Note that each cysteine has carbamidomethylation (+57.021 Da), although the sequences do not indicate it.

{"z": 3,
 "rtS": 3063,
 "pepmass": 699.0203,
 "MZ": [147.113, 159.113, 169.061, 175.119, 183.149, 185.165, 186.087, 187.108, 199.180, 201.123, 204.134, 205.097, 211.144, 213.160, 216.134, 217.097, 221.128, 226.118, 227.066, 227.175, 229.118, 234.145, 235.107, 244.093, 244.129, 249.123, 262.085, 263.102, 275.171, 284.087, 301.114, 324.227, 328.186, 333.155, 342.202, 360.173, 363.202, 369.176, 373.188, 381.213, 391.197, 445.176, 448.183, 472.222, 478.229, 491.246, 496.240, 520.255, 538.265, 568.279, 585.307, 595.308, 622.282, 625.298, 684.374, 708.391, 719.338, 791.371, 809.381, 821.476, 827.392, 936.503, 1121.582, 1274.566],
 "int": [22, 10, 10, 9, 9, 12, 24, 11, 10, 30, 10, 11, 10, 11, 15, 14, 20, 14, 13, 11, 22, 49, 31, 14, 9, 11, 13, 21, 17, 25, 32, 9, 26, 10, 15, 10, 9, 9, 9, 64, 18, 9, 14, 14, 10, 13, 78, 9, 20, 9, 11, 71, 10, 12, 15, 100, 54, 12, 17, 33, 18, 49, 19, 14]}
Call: FDKFSTTFGQDILVDFSK
Match probability: 99%
Modified residues: none
Elemental formula: C98H143N21O30
Precursor mass error: +3.9 ppm
Bonds covered: 14 of 17
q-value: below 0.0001
From protein: Glucose-6-phosphate isomerase (pgi, B6ELK8)
What each peak is: y1 at 147.113; internal LV-CO at 185.165; internal GQ at 186.087; internal IL-CO at 199.180; internal DI-CO at 201.123; internal FG at 205.097; internal LV at 213.160; y2-H2O at 216.134; internal TF-CO at 221.128; internal IL at 227.175; internal DI at 229.118; y2 at 234.145; a2 at 235.107; internal QD at 244.093; internal DK at 244.129; internal TF at 249.123; b2 at 263.102; internal GQD at 301.114; internal LVD at 328.186; internal FGQ at 333.155; internal DIL at 342.202; a3 at 363.202; b3-H2O at 373.188; y3 at 381.213; b3 at 391.197; internal FGQD at 448.183; y4-H2O at 478.229; y4 at 496.240; b4-H2O at 520.255; b4 at 538.265; y5 at 595.308; b5 at 625.298; y6 at 708.391; b7-H2O at 809.381; y7 at 821.476; b7 at 827.392; y8 at 936.503; y10 at 1121.582; b11 at 1274.566
Likely co-fragmented peptide: M(ox)NPLLVSVEDNFPMTDAGK (3+), giving y2 at 204.134; b2 at 262.085; y3 at 275.171; b4 at 472.222; y5 at 491.246; b5 at 585.307; y6 at 622.282; b6 at 684.374; y7 at 719.338

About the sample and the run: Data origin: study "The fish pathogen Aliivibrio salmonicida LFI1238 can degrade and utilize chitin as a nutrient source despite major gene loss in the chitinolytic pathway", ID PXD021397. The sample was taken from Aliivibrio salmonicida LFI1238. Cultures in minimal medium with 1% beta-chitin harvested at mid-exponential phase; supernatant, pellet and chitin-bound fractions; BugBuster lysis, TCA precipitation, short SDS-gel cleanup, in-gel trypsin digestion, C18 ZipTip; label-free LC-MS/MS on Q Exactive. Sample conditions: strain: LFI1238; medium: minimal medium with 1% beta-chitin as sole carbon source; time: mid-exponential phase. Peptides were generated by digestion with trypsin. Tandem mass spectra were obtained on Q Exactive by means of HCD fragmentation.